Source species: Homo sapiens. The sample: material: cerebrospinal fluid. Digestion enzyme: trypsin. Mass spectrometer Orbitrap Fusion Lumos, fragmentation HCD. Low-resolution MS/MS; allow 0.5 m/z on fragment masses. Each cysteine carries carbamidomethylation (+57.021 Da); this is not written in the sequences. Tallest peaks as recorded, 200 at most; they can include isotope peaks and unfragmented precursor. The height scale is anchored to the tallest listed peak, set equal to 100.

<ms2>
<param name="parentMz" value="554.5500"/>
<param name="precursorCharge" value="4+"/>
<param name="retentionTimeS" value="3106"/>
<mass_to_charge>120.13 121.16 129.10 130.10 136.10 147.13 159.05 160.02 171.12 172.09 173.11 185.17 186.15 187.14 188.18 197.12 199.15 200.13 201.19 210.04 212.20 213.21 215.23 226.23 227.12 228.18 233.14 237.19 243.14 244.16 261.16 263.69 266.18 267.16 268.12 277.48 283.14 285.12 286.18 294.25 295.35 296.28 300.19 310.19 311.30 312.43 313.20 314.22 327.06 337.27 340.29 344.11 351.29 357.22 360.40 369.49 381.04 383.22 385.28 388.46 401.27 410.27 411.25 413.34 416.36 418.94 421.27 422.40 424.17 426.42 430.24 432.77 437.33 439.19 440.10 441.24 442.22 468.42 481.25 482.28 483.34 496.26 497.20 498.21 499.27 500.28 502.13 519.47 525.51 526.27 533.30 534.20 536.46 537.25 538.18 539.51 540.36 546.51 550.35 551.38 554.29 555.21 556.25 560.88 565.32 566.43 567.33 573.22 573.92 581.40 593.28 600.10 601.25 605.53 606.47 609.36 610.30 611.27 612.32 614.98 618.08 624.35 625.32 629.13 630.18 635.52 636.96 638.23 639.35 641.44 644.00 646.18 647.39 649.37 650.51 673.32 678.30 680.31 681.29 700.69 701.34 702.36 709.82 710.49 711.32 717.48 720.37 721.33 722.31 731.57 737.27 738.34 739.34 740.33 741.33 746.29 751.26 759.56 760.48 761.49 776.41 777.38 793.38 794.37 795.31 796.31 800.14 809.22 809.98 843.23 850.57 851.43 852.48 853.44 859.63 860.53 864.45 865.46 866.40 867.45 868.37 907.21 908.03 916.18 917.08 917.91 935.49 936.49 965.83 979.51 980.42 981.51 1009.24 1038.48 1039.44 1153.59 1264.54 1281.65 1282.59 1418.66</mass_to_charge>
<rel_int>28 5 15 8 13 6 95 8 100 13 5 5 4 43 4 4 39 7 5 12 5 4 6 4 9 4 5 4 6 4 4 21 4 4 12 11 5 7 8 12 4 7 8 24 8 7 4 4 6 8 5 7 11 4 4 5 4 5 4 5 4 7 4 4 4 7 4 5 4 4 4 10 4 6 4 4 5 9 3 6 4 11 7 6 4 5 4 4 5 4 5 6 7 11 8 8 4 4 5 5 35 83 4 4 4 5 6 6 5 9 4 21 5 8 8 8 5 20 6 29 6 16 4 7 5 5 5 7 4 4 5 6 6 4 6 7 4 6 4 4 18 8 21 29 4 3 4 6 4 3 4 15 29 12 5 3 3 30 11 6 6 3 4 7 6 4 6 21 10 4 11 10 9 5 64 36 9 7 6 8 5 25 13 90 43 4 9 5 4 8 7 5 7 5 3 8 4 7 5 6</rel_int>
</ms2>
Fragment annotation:
m/z 147.13: y1 +K
m/z 310.19: y2 +Y
m/z 439.19: y3 +E
m/z 567.33: y4 +K
m/z 624.35: y5 +G
m/z 739.34: y6 +N[Deamidated]
m/z 1038.48: y8 +WL
m/z 1153.59: y9 +D
m/z 1281.65: y10 +Q
m/z 1418.66: y11 +H
m/z 709.82: y11 2+
m/z 759.56: y12 2+ +V
m/z 809.22: y13 2+ +V
m/z 859.63: y14 2+ +T
m/z 916.18: y15 2+ +L
m/z 611.27: y15 3+
m/z 199.15: b2 +VV
m/z 286.18: b3 +S
m/z 385.28: b4 +V
m/z 129.10: y1-H2O
m/z 850.57: y14-H2O 2+
m/z 907.21: y15-H2O 2+
m/z 268.12: b3-H2O
m/z 581.40: b6-H2O
m/z 171.12: a2
m/z 136.10: Y immonium
m/z 159.05: W immonium
m/z 625.32: y5 isotope
m/z 740.33: y6 isotope
m/z 1039.44: y8 isotope
m/z 1282.59: y10 isotope
Peptide: VVSVLTVVHQDWLN[Deamidated]GKEYK
Confidence in the match: 0.85
Next best: VVSVLTVVHQ[Deamidated]DWLNGKEYK 0.10
These differ only in where the modification sits.
Chemical formula: C102H159N25O30; Intensity explained: 35%; Protein: Immunoglobulin heavy constant gamma 2 (IGHG2, P01859); Residues: 181-199; Taxon: Homo sapiens